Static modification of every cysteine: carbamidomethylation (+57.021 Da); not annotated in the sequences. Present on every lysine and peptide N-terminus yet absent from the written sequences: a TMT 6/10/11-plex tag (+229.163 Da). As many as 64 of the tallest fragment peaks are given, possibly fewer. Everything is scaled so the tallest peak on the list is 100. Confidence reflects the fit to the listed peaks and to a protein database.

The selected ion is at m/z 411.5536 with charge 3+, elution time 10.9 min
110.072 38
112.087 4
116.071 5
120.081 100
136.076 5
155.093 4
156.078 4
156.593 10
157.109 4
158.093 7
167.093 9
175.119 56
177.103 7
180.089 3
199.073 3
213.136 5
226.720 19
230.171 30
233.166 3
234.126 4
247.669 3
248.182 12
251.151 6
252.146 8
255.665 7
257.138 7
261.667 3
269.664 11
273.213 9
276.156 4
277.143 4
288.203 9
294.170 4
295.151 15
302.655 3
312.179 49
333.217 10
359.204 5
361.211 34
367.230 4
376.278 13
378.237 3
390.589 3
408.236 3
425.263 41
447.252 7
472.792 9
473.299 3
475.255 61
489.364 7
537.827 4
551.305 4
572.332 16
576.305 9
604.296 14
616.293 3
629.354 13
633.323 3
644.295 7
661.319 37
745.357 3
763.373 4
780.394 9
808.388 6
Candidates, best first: {"MNEGFIHR": "99%"}
Formula: C51[13C]4H86N15[15N]O14S
Calculated monoisotopic mass: 1231.6335 Da
Matched intensity: 73%
Bonds covered: 7 of 7
Stretches of unproven order: none
Fragment ions: y1 +R 175.119, y2 +H 312.179, y2++ 156.593, y3 +I 425.263, y3++ 213.136, y4 +F 572.332, y5 +G 629.354, b1 +M 361.211, b2 +N 475.255, b3 +E 604.296, b4 +G 661.319, b5 +F 808.388, y1-H2O 157.109, y1-NH3 158.093, y2-H2O 294.170, y2-NH3 295.151, y3-NH3 408.236, b4-NH3 644.295, a1 333.217, a3 576.305, a4 633.323, a5 780.394, internal IH 251.151, imm H 110.072, imm R-NH3 112.087, imm F 120.081, intact tag 230.171

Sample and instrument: organism=Arabidopsis thaliana. Sample conditions: material: whole seedlings. The peptides come from proteins digested with trypsin. Acquisition details: instrument Q Exactive, fragmentation HCD.